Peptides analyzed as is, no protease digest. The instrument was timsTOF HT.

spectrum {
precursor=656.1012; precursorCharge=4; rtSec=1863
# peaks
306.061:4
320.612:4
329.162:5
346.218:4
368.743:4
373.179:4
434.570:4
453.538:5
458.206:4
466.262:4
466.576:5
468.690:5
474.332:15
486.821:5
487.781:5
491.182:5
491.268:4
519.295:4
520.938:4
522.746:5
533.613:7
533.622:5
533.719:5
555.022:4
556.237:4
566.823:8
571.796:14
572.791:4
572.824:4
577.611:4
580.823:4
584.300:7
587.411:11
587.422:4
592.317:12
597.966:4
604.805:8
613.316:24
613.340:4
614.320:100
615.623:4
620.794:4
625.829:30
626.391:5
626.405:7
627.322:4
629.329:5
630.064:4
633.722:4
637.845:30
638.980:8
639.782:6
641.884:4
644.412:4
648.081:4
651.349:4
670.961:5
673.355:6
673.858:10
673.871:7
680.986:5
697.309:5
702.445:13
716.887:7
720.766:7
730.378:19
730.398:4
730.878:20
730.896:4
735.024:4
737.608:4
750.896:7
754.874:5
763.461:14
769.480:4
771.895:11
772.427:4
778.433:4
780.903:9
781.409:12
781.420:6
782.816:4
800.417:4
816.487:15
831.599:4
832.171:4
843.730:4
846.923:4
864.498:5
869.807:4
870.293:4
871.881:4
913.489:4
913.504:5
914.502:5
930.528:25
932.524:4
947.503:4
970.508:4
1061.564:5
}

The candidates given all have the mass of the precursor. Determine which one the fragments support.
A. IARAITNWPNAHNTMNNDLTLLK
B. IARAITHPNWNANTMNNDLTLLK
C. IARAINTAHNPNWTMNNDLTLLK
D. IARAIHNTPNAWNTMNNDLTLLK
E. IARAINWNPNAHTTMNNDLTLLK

B: IARAITHPNWNANTMNNDLTLLK. How many b and y ions match? 12 for A, 15 for B, 9 for C, 11 for D and 9 for E.

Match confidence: 99%
Peak assignments:
474.332 y4
487.781 b9²⁺
520.938 b14³⁺
580.823 b10²⁺
587.411 y5
626.405 b6
629.329 b11-NH3²⁺
637.845 b11²⁺
673.355 b12²⁺
673.858 b12²⁺ M+1
697.309 internal PNWNAN
702.445 y6
730.378 b13²⁺
730.878 b13²⁺ M+1
763.461 b7
771.895 b14-H2O²⁺
780.903 b14²⁺
781.409 b14²⁺ M+1
816.487 y7
913.504 y8-NH3
914.502 y8-NH3 M+1
930.528 y8
1061.564 y9